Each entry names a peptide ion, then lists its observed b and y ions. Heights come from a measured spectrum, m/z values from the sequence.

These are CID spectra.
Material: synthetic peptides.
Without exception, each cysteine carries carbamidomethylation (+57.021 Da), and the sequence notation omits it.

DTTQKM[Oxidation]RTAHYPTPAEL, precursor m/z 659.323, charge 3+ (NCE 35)
[1349.627,5] (b11+)
[1186.563,15] (b10+)
[1099.542,65] (y10+)
[1049.504,5] (b9+)
[998.494,5] (y9+)
[978.467,5] (b8+)
[930.967,16] (y16++)
[927.457,15] (y8+)
[922.933,971] (b16++)
[880.443,50] (y15++)
[877.420,9] (b7+)
[858.412,999] (b15++)
[822.894,26] (b14++)
[790.398,46] (y7+)
[774.367,779] (b13++)
[765.890,329] (y13++)
[723.843,43] (b12++)
[721.319,9] (b6+)
[701.843,29] (y12++)
[675.317,185] (b11++)
[628.325,106] (y11++)
[627.335,374] (y6+)
[593.785,331] (b10++)
[574.283,62] (b5+)
[550.275,75] (y10++)
[530.282,38] (y5+)
[525.256,33] (b9++)
[464.232,17] (y8++)
[446.188,13] (b4+)
[439.213,25] (b7++)
[429.234,143] (y4+)
[361.163,15] (b6++)
[332.182,10] (y3+)
[318.130,5] (b3+)
[261.145,33] (y2+)
[217.082,11] (b2+)

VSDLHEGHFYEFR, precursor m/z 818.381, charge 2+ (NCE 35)
[1536.687,2] (y12+)
[1461.643,63] (b12+)
[1449.655,12] (y11+)
[1334.628,12] (y10+)
[1314.575,331] (b11+)
[1221.544,299] (y9+)
[1185.532,88] (b10+)
[1084.485,806] (y8+)
[1022.469,144] (b9+)
[955.442,999] (y7+)
[898.421,259] (y6+)
[875.401,142] (b8+)
[768.847,139] (y12++)
[761.362,304] (y5+)
[738.342,106] (b7+)
[731.325,21] (b12++)
[725.331,245] (y11++)
[681.320,314] (b6+)
[667.817,630] (y10++)
[657.791,20] (b11++)
[614.293,186] (y4+)
[611.275,519] (y9++)
[593.270,28] (b10++)
[552.278,170] (b5+)
[542.746,24] (y8++)
[511.738,5] (b9++)
[478.225,5] (y7++)
[451.230,62] (y3+)
[449.714,7] (y6++)
[438.204,3] (b8++)
[415.219,12] (b4+)
[341.164,1] (b6++)
[322.187,266] (y2+)
[302.135,37] (b3+)

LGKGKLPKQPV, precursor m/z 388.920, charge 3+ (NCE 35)
[950.615,1] (b9+)
[866.546,16] (y8+)
[822.556,17] (b8+)
[809.524,1] (y7+)
[694.461,5] (b7+)
[681.429,44] (y6+)
[597.408,221] (b6+)
[568.345,720] (y5+)
[526.335,999] (y10++)
[524.337,387] (b10++)
[497.824,307] (y9++)
[484.324,474] (b5+)
[475.811,670] (b9++)
[471.293,68] (y4+)
[433.777,172] (y8++)
[411.782,246] (b8++)
[405.266,5] (y7++)
[356.229,109] (b4+)
[347.734,51] (b7++)
[343.198,40] (y3+)
[341.218,265] (y6++)
[299.208,750] (b3+)
[284.676,725] (y5++)
[242.666,61] (b5++)
[236.150,1] (y4++)
[215.139,324] (y2+)
[171.113,59] (b2+)
[118.086,21] (y1+)

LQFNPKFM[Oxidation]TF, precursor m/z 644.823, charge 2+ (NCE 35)
[1175.555,4] (y9+)
[1123.560,143] (b9+)
[1047.497,999] (y8+)
[1022.513,333] (b8+)
[900.428,362] (y7+)
[875.477,108] (b7+)
[786.385,712] (y6+)
[728.409,102] (b6+)
[689.333,57] (y5+)
[600.314,113] (b5+)
[588.281,144] (y9++)
[562.284,991] (b9++)
[524.252,72] (y8++)
[511.760,67] (b8++)
[503.261,427] (b4+)
[438.242,31] (b7++)
[414.169,50] (y3+)
[393.696,21] (y6++)
[389.218,212] (b3+)
[345.170,7] (y5++)
[267.134,215] (y2+)
[242.150,584] (b2+)

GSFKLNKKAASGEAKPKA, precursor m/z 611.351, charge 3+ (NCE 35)
[1389.749,4] (b14+)
[1318.711,12] (b13+)
[1189.669,4] (b12+)
[1185.695,2] (y12+)
[1132.647,5] (b11+)
[1057.600,41] (y11+)
[1045.615,17] (b10+)
[974.578,18] (b9+)
[929.505,557] (y10+)
[903.541,87] (b8+)
[871.999,245] (b17++)
[858.468,442] (y9+)
[844.496,205] (y16++)
[807.952,167] (b16++)
[787.431,691] (y8+)
[775.446,291] (b7+)
[770.962,436] (y15++)
[759.425,846] (b15++)
[706.915,986] (y14++)
[700.399,455] (y7+)
[695.378,363] (b14++)
[659.859,455] (b13++)
[650.373,392] (y13++)
[647.351,121] (b6+)
[643.377,146] (y6+)
[595.338,300] (b12++)
[593.351,872] (y12++)
[566.827,999] (b11++)
[533.308,432] (b5+)
[529.304,498] (y11++)
[523.311,920] (b10++)
[514.335,788] (y5+)
[487.793,594] (b9++)
[465.256,77] (y10++)
[452.274,621] (b8++)
[443.298,388] (y4+)
[429.738,26] (y9++)
[420.224,85] (b4+)
[394.219,44] (y8++)
[388.227,15] (b7++)
[324.179,6] (b6++)
[322.192,30] (y6++)
[315.203,424] (y3+)
[292.129,16] (b3+)
[267.158,32] (b5++)
[222.152,15] (y4++)
[218.150,43] (y2+)

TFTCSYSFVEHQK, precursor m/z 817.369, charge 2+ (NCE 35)
[1487.626,74] (b12+)
[1385.615,237] (y11+)
[1359.567,163] (b11+)
[1284.568,229] (y10+)
[1222.509,44] (b10+)
[1124.537,445] (y9+)
[1093.466,38] (b9+)
[1037.505,371] (y8+)
[994.398,22] (b8+)
[874.442,547] (y7+)
[847.329,10] (b7+)
[787.410,234] (y6+)
[766.846,104] (y12++)
[760.297,27] (b6+)
[744.317,23] (b12++)
[693.311,999] (y11++)
[680.287,10] (b11++)
[642.788,167] (y10++)
[640.341,220] (y5+)
[597.234,13] (b5+)
[562.772,21] (y9++)
[541.273,238] (y4+)
[519.256,10] (y8++)
[510.202,12] (b4+)
[412.230,145] (y3+)
[394.208,17] (y6++)
[350.171,32] (b3+)
[275.171,35] (y2+)
[249.123,43] (b2+)

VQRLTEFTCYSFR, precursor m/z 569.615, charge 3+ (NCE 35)
[1210.520,1] (y9+)
[1135.556,21] (b9+)
[1109.472,26] (y8+)
[980.429,110] (y7+)
[975.526,160] (b8+)
[874.478,298] (b7+)
[833.361,435] (y6+)
[804.385,71] (y12++)
[766.864,36] (b12++)
[740.356,406] (y11++)
[732.313,999] (y5+)
[727.410,373] (b6+)
[693.330,142] (b11++)
[662.306,47] (y10++)
[649.814,237] (b10++)
[605.763,58] (y9++)
[598.367,125] (b5+)
[572.283,136] (y4+)
[555.240,205] (y8++)
[497.319,96] (b4+)
[490.718,386] (y7++)
[488.267,535] (b8++)
[437.743,219] (b7++)
[417.184,370] (y6++)
[409.219,558] (y3+)
[384.235,50] (b3+)
[366.660,398] (y5++)
[364.208,157] (b6++)
[322.187,162] (y2+)
[299.687,60] (b5++)
[286.645,42] (y4++)
[249.163,51] (b4++)
[228.134,48] (b2+)
[205.113,4] (y3++)
[175.119,62] (y1+)